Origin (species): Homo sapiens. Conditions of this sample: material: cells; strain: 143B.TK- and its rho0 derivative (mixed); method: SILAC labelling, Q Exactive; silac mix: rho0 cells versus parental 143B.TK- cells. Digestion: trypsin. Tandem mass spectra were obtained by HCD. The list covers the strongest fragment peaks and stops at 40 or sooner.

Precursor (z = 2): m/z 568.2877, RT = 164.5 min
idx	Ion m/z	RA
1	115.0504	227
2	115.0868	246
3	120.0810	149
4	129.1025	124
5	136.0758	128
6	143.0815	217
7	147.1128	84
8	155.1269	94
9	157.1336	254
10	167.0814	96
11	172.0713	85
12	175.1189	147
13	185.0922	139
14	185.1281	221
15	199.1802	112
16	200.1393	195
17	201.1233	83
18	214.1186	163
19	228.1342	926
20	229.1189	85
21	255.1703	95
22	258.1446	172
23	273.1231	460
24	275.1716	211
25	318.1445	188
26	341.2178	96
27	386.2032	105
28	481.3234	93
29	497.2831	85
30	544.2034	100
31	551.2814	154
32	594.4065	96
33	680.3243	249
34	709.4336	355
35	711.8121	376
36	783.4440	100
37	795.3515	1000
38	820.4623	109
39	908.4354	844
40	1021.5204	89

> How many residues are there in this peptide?
Residue count: 9.

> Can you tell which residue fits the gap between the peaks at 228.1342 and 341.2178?
The observed gap, 113.0836, agrees with the residue mass of leucine or isoleucine (L/I), 113.0841.

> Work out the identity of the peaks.
y1 +K at 147.1128, y2 +Q at 275.1716, y4 +FE at 551.2814, y5 +E at 680.3243, y6 +D at 795.3515, y7 +I at 908.4354, y8 +I at 1021.5204, b1 +[+43.0058]-A at 115.0504, b2 +I at 228.1342, b3 +I at 341.2178, y1-H2O at 129.1025, y2-NH3 at 258.1446, y3-H2O at 386.2032, a2 at 200.1393, internal ID-CO at 201.1233, internal ID at 229.1189, immonium F at 120.0810

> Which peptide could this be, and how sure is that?
1. [+43.0058]-AIIDEFEQK - 0.99